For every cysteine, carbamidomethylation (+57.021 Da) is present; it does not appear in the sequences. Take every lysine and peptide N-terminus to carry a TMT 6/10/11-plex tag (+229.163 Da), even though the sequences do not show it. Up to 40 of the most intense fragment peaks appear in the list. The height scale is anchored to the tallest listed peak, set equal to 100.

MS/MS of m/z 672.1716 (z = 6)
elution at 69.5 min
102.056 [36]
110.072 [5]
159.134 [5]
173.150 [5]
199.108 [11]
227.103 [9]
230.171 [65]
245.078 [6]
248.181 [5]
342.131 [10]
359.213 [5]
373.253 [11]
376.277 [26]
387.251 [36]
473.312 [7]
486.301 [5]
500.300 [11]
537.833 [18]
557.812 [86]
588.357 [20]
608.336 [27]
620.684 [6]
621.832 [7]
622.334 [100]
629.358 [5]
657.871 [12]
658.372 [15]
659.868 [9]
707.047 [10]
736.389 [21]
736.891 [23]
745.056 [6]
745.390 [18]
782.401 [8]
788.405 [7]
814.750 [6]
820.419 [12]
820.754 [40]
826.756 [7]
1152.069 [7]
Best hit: EGKPEDEVEPEDEEKS(ph)DEDEKPDK (prob. 90%)
Modified residues: phosphorylation on S16
Molecular formula: C154[13C]20H277N33[15N]5O67P
Calculated mass: 4026.9697 Da
Precursor mass error: +4.0 ppm
Intensity explained: 68%
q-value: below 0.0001
Source protein: Transcription elongation factor A protein-like 3 (Tceal3, Q8R0A5)
Organism: Mus musculus
Order not fixed by the main ion series: G2-K3, P4-E5, V8-E9, P10-D17, E18-D19, P22-D23
Labelled peaks:
* 376.277 = y1
* 588.357 = y3
* 473.312 = y4++
* 537.833 = y5++
* 659.868 = y7++
* 359.213 = b1
* 387.251 = b3++
* 500.300 = b5++
* 557.812 = b6++
* 622.334 = b7++
* 736.389 = b9++
* 199.108 = internal PE-CO
* 227.103 = internal PE
* 245.078 = internal ED
* 342.131 = internal PED
* 102.056 = imm. E
* 230.171 = intact tag
* 736.891 = b9++ iso1

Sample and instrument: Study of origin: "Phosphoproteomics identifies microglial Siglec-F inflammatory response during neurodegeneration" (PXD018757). Material from Mus musculus was analysed. The peptides result from digestion with trypsin. Fragmented using HCD.